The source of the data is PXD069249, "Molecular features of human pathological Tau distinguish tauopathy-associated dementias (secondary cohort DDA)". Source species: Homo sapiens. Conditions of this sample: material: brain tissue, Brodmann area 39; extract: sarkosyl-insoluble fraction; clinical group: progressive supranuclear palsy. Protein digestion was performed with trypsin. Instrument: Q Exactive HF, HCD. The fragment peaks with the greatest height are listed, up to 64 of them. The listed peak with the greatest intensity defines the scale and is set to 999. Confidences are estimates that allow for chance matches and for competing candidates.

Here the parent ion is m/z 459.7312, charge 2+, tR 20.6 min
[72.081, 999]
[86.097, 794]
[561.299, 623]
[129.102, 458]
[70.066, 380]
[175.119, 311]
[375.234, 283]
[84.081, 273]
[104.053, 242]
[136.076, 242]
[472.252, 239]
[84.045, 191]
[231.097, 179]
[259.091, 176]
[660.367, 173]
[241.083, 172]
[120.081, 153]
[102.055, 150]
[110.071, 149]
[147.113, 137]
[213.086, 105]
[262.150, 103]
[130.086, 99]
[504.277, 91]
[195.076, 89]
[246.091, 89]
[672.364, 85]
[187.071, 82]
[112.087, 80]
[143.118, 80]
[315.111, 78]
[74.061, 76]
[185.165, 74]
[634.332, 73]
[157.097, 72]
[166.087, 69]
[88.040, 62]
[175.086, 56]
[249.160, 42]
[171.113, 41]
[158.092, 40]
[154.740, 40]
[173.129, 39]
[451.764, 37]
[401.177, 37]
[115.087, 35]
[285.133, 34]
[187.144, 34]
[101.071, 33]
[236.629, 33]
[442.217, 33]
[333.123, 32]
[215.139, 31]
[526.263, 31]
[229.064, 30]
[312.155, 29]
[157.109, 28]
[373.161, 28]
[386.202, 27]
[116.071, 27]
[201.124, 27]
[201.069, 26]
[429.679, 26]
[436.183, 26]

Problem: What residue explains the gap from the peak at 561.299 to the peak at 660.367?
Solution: The separation is 99.068, consistent with valine (V) at residue mass 99.068.

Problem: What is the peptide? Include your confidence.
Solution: EEVGELSR, probability 0.99

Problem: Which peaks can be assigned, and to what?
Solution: imm. V = 72.081, imm. E-H2O = 84.045, imm. L/I = 86.097, a1 = 102.055, imm. R-NH3 = 112.087, int. VG-CO = 129.102, int. VG = 157.097, y1-H2O = 157.109, y1-NH3 = 158.092, int. LS-CO = 173.129, y1 = 175.119, int. GE = 187.071, int. LS = 201.124, a2 = 231.097, b2-H2O = 241.083, b2 = 259.091, y2 = 262.150, y3 = 375.234, y7-H2O++ = 386.202, y4 = 504.277, y5 = 561.299, y6 = 660.367

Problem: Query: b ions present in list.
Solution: b2.